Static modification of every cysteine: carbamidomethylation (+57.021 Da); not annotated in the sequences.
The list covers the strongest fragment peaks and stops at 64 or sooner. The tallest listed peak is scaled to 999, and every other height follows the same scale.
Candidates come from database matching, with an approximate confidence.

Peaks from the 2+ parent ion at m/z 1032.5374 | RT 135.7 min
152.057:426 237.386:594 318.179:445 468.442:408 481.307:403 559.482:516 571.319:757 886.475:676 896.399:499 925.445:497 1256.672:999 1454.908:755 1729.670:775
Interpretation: GFLFDLDGTLVDSLPAVER (60%); alternatively another sequence or form (40%)
Fragment matches: 318.179 (b3) | 571.319 (y5) | 886.475 (y8) | 1256.672 (y12)

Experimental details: Source organism: Salmonella enterica subsp. enterica serovar Typhimurium str. 14028S. The protease here was trypsin. Measurements were performed with Q Exactive as the instrument.